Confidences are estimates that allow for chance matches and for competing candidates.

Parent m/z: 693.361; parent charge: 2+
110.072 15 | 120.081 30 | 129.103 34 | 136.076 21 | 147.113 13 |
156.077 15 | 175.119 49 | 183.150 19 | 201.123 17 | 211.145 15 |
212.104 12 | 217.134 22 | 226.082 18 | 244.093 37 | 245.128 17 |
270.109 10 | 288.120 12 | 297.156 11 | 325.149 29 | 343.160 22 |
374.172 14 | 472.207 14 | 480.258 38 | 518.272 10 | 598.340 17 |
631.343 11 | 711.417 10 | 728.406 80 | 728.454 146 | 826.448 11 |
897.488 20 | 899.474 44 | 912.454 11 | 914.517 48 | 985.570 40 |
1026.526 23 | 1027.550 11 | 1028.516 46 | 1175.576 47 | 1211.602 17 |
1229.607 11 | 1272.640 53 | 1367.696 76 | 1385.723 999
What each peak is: 120.081 -> immonium F, 175.119 -> y1, 183.150 -> a2, 211.145 -> b2, 518.272 -> y4, 728.406 -> y6, 899.474 -> y8, 1028.516 -> y9, 1175.576 -> y10, 1211.602 -> b11, 1272.640 -> y11, 1385.723 -> p
Potential peptides: {"IPFEGNPITNQR": 0.99}
Mods: none | Backbone bonds with an ion: 7 of 11 | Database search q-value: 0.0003 | Observed mass: 1384.707 Da | Residues the ladder does not order: G5-N6, P7-I8, T9-Q11

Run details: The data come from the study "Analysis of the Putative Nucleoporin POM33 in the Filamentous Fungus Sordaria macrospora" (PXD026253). Sample from Sordaria macrospora. Conditions of this sample: material: mycelium; medium: biomalt maize medium (BMM), liquid; time: 3 days growth; extract: anti-TagRFP-T pulldown, in-gel tryptic digest. The digesting enzyme was trypsin. Acquisition instrument: Q Exactive HF. The software merged each recognised isotope cluster into one peak at charge 1.